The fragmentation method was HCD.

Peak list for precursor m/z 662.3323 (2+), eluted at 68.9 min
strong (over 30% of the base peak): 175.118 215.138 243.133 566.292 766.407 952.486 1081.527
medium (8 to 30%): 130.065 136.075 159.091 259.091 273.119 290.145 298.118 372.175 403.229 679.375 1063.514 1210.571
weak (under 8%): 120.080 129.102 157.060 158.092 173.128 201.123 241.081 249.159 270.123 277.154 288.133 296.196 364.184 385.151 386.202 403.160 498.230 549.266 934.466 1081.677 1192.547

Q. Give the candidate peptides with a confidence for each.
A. LEEWSIYIDR
Conf.: near certain
Other candidates: -

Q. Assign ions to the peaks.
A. y1 +R (175.118), y2 +D (290.145), y3 +I (403.229), y4 +Y (566.292), y5 +I (679.375), y6 +S (766.407), y7 +W (952.486), y8 +E (1081.527), y9 +E (1210.571), b2 +LE (243.133), b3 +E (372.175), y1-17 (158.092), y2-17 (273.119), y3-17 (386.202), y4-17 (549.266), y8-18 (1063.514), a2 (215.138), int SI-28 (173.128), int SI (201.123), int EE-18 (241.081), int IY-28 (249.159), int EE (259.091), int IY (277.154), int SIY (364.184), int EWS-18 (385.151), int EWS (403.160), Imm-Y (136.075), Imm-W (159.091)

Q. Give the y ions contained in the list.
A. y1, y2, y3, y4, y5, y6, y7, y8 and y9.

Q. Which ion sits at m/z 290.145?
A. For m/z 290.145, the assignment is y2: the last 2 residues (DR), charge 1+.